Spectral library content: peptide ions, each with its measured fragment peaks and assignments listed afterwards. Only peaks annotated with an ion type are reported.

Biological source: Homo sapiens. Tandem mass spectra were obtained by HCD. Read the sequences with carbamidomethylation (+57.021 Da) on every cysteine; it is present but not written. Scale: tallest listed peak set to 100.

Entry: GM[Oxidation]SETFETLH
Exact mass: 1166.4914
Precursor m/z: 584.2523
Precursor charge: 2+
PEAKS
(110.071;38) "H immonium"
(120.081;5) "F immonium"
(141.066;27) "b2-CH4SO"
(156.077;100) "y1"
(189.087;2) "int(SE-CO)"
(199.071;3) "int(SE-H2O)"
(205.064;37) "b2"
(217.082;7) "int(SE)"
(221.128;8) "int(TF-CO)"
(228.098;15) "b3-CH4SO"
(249.123;8) "int(TF)"
(251.150;8) "y2-H2O"
(269.160;20) "y2"
(274.084;9) "b3-H2O"
(277.117;8) "int(FE)"
(292.095;9) "b3"
(300.119;6) "int(SET-H2O)"
(318.128;2) "int(SET)"
(357.139;2) "b4-CH4SO"
(360.155;13) "int(ETF-H2O)"
(370.208;23) "y3"
(378.165;9) "int(ETF)"
(479.215;6) "int(TFET)"
(481.242;12) "y4-H2O"
(491.248;2) "int(FETL)"
(499.252;14) "y4"
(646.318;17) "y5"
(729.355;2) "y6-H2O"
(747.367;19) "y6"
(858.401;3) "y7-H2O"
(876.409;3) "y7"
(945.431;8) "y8-H2O"
(963.440;22) "y8"
ID confidence: 99%

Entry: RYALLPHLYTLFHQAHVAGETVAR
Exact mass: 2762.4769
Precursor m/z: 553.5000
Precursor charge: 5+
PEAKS
(110.072;68) "H immonium"
(120.081;26) "F immonium"
(136.076;66) "Y immonium"
(157.134;68) "int(AL-CO)"
(175.119;18) "y1"
(185.128;48) "int(AL)"
(235.121;34) "int(PH)"
(246.157;17) "y2"
(345.223;17) "y3"
(426.248;45) "b7 2+"
(446.273;36) "y4"
(482.790;19) "b8 2+"
(504.294;37) "b4"
(557.307;20) "y5-H2O"
(585.322;22) "b14 3+"
(605.840;28) "b10-H2O 2+"
(609.002;25) "b15 3+"
(614.844;17) "b10 2+"
(617.378;57) "b5"
(629.326;26) "y12-H2O 2+"
(629.828;34) "y12-H2O 2+ iso1"
(632.336;98) "y6"
(638.333;95) "y12 2+"
(638.835;100) "y12 2+ iso1"
(654.689;42) "b16 3+"
(703.372;69) "y7"
(768.407;18) "y14 2+"
(912.997;26) "b15 2+"
ID confidence: 99%

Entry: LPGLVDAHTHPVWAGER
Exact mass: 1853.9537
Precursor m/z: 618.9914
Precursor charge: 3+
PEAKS
(110.072;18) "H immonium"
(127.086;4) "int(PG-CO)"
(155.081;24) "int(PG)"
(169.133;5) "int(PV-CO)"
(175.118;17) "y1"
(183.149;6) "a2"
(197.128;3) "int(PV)"
(211.144;4) "b2"
(239.113;4) "int(HT)"
(268.165;25) "b3"
(310.151;3) "int(AHT)"
(324.129;3) "int(DAH)"
(367.232;5) "int(PGLV)"
(432.220;4) "y4"
(482.261;5) "int(PGLVD)"
(717.371;4) "y6"
(814.419;100) "y7"
(951.481;18) "y8"
(952.485;19) "y8 iso1"
(1052.519;19) "y9"
ID confidence: 98%